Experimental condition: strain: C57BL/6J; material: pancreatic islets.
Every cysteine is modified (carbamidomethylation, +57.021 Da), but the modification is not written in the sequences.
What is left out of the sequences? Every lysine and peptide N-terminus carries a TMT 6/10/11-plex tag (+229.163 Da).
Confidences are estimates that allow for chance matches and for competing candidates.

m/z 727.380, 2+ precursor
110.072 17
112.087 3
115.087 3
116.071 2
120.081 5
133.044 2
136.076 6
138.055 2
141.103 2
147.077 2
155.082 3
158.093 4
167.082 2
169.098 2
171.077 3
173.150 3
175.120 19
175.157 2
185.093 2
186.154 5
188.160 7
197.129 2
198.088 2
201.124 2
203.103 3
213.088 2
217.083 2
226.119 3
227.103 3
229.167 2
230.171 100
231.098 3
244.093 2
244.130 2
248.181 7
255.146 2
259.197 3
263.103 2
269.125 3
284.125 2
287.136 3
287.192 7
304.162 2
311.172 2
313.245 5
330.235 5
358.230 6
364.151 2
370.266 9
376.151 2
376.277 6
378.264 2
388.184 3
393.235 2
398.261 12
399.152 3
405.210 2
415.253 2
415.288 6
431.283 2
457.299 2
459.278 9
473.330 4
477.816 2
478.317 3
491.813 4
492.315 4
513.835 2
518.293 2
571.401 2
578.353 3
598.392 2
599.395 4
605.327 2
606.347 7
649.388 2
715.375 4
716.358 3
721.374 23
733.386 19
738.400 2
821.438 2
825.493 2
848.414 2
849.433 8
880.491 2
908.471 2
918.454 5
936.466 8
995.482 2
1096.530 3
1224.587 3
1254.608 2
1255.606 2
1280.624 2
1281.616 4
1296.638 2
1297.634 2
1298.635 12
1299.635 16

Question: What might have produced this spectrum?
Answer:
1) GATFN[Deamidated]QSLTQ[Deamidated]R (99%)

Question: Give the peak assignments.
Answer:
imm. R-NH3	112.087
imm. F	120.081
y1-NH3	158.093
y1	175.120
intact tag	230.171
a1	259.197
y2-NH3	287.136
b1	287.192
y2	304.162
a2	330.235
b2	358.230
TFN[Deamidated] internal	364.151
y3-NH3	388.184
y3	405.210
a3	431.283
b3	459.278
y4	518.293
a4	578.353
y5	605.327
b4	606.347
y6-H2O	715.375
y6-NH3	716.358
b5	721.374
y6	733.386
a6	821.438
y7	848.414
b6	849.433
a7	908.471
b7-H2O	918.454
b7	936.466
y8	995.482
y9	1096.530

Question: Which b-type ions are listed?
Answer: b1, b2, b3, b4, b5, b6 and b7.

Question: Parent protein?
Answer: Neuroendocrine secretory protein 55 (Gnas, Q9Z0F1), residues 159 to 169.

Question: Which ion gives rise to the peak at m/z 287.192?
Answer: That peak, m/z 287.192, is b1: the first residue (G), charge 1+.